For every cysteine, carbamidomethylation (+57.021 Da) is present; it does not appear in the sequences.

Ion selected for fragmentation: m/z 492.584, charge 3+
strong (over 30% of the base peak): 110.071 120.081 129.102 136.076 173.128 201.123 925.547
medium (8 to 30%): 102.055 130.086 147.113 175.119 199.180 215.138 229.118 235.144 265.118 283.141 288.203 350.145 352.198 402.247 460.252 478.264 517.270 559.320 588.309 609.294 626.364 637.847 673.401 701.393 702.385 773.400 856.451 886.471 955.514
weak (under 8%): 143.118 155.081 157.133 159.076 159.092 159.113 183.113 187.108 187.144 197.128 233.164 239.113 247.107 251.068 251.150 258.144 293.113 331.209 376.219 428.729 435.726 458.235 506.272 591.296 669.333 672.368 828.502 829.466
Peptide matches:
1. DIEYVTEHLTQK (0.99)
Chemical formula: C65H102N16O23; Share of listed intensity explained: 41%; Measured neutral mass: 1474.730 Da; Order taken from the database: D1-I2, E3-Y4, T6-E7, H8-L9, T10-Q11
Fragment ions:
102.055  imm. E
110.071  imm. H
129.102  y_1-H2O
130.086  y_1-NH3
136.076  imm. Y
147.113  y_1
201.123  a_2
229.118  b_2
258.144  y_2-NH3
352.198  int(HLT)
376.219  y_3
428.729  y_7++
478.264  y_8++
626.364  y_5
856.451  y_7
955.514  y_8

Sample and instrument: Material from Pocillopora acuta was analysed. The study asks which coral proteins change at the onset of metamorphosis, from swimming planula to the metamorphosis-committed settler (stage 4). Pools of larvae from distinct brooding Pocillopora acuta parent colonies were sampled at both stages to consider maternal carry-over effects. Pools of 10 larvae extracted with TFA and neutralised with Tris, reduced (TCEP), alkylated (chloroacetamide), trypsin-digested and C18-desalted. NanoLC on CSH C18 with a 45 min gradient, Q Exactive HF, positive ESI, Top20 DDA. Sample details: material: whole larvae (pool of 10); time: stage 4 settler. The enzyme used for digestion was trypsin. MS instrument: Q Exactive HF | fragmentation: HCD.